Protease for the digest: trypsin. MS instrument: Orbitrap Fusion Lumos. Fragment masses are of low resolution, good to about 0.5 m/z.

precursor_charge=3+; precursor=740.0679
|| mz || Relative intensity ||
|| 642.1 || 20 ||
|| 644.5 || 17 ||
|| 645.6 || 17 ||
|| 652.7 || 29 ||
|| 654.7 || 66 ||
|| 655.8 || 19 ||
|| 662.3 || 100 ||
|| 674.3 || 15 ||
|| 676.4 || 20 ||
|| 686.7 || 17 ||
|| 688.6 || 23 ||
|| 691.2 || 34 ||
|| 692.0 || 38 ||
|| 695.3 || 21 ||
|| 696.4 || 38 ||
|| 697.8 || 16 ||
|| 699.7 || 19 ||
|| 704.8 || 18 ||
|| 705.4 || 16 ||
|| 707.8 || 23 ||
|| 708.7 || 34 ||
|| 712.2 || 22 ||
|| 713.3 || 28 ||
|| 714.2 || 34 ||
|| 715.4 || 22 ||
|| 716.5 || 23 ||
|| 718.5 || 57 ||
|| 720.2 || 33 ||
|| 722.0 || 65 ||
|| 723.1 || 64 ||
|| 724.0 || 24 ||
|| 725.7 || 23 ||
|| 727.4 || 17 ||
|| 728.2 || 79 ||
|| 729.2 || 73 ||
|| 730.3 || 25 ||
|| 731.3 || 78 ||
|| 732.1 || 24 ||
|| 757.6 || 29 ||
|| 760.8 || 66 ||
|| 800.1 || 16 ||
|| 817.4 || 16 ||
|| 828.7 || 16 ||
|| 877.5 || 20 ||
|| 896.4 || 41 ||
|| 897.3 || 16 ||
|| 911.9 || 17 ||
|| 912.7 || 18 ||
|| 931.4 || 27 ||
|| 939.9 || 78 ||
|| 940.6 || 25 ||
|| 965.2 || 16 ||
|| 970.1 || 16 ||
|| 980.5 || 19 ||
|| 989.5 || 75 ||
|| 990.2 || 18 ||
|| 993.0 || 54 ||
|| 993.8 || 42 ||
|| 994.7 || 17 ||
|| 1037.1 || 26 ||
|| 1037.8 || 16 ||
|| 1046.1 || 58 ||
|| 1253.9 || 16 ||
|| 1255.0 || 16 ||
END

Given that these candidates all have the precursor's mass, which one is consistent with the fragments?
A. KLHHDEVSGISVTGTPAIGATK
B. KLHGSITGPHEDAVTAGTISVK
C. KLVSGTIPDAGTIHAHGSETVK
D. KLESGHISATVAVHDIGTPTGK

C, namely KLVSGTIPDAGTIHAHGSETVK.

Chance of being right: 0.99
Annotated peaks:
m/z 731.3: b15++
m/z 939.9: y19++
m/z 989.5: y20++
m/z 760.8: y15++
m/z 654.7: y13++
m/z 896.4: y18++
m/z 712.2: y14++
m/z 828.7: b17++ or y8
m/z 800.1: b16++